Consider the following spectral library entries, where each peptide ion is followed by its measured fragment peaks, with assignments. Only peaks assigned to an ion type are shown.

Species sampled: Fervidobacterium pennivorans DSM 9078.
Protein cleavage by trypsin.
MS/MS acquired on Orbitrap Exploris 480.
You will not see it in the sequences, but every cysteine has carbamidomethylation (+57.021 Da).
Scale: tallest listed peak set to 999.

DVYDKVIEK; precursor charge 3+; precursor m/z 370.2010
129.10 710 y1-H2O+
130.09 233 y1-NH3+
136.08 695 immonium Y
147.11 267 y1+
187.11 999 a2+
215.10 76 b2+
258.14 166 y2-H2O+
276.15 92 y2+
308.71 41 y5++
366.22 83 y6++
389.24 123 y3+
447.75 166 y7++
488.31 81 y4+
506.26 117 internal VYDK
616.40 95 y5+
731.43 130 y6+
ID confidence: 99%

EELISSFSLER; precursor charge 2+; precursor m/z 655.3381
120.08 120 immonium F
175.12 138 y1+
231.10 205 a2+
241.08 134 b2-H2O+
259.09 460 b2+
354.17 117 b3-H2O+
372.18 152 b3+
504.28 60 y4+
651.35 88 y5+
738.38 222 y6+
807.39 50 y7-H2O+
825.41 999 y7+
938.49 369 y8+
1051.57 186 y9+
ID confidence: 99%